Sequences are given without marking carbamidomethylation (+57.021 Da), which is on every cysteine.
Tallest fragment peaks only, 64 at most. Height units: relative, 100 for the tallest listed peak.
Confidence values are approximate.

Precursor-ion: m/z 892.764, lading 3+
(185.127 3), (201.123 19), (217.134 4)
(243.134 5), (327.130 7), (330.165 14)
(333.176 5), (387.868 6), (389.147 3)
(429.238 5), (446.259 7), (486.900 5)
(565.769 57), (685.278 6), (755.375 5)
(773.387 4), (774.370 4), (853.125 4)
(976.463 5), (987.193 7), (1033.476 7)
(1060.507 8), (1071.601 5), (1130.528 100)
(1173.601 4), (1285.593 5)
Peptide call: SIEVCALTADLEMLPGGDQTEIGEK (prob. 90%)
PTMs: only the fixed ones | Chemical formula: C112H186N28O43S2 | Cleavages seen: 11 of 24 | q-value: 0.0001 | Source protein: Multidrug resistance-associated protein 1 (TRIADDRAFT_50946, B3S9B6) | Precursor neutral mass: 2675.270 Da | Order taken from the database: S1-I2, C5-L7, T8-D10, E12-L14, G17-E21, G23-K25
Peaks accounted for: [(185.127, "int. AL"), (201.123, "b2+"), (243.134, "int. IE"), (327.130, "int. PGGD"), (330.165, "b3+"), (333.176, "y3+"), (389.147, "int. EVC"), (429.238, "b4+"), (446.259, "y4+"), (565.769, "y11++"), (755.375, "b7-H2O+"), (773.387, "b7+"), (976.463, "y9+"), (1033.476, "y10+"), (1060.507, "b10+"), (1130.528, "y11+"), (1173.601, "b11+")]

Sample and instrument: The material is from Trichoplax sp. H2. Conditions of this sample: material: whole animals. Proteolysis was carried out with trypsin. Data were collected with HCD fragmentation on Q Exactive.